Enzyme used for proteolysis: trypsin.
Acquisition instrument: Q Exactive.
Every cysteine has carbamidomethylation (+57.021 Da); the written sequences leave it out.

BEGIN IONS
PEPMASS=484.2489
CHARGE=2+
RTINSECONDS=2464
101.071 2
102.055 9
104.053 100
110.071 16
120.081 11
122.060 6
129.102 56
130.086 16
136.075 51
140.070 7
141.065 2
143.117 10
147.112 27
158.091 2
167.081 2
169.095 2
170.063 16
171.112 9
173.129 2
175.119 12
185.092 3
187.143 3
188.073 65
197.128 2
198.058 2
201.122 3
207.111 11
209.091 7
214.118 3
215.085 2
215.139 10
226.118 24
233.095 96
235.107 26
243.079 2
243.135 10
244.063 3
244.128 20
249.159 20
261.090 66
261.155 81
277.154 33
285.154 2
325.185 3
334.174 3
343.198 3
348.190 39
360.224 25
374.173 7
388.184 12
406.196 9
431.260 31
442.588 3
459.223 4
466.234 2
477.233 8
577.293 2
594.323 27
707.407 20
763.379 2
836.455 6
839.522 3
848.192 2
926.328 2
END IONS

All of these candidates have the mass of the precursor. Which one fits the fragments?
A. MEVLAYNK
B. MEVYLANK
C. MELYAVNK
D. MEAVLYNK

MELYAVNK, labeled C. Counting the matched b and y ions gives 5 for A, 5 for B, 9 for C and 5 for D.

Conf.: 99%
Explained peaks: imm E (102.055), imm M (104.053), y1-H2O (129.102), y1-NH3 (130.086), imm Y (136.075), int AV-CO (143.117), y1 (147.112), int AV (171.112), int YA-CO (207.111), int VN (214.118), int EL-CO (215.139), a2 (233.095), int YA (235.107), b2-H2O (243.079), int EL (243.135), y2-NH3 (244.128), int LY-CO (249.159), b2 (261.090), y2 (261.155), int LY (277.154), int AVN (285.154), int YAV (334.174), y3-NH3 (343.198), int LYA (348.190), y3 (360.224), b3 (374.173), int ELY-H2O (388.184), int ELY (406.196), y4 (431.260), int ELYA (477.233), y5-NH3 (577.293), y5 (594.323), y6 (707.407), y7 (836.455)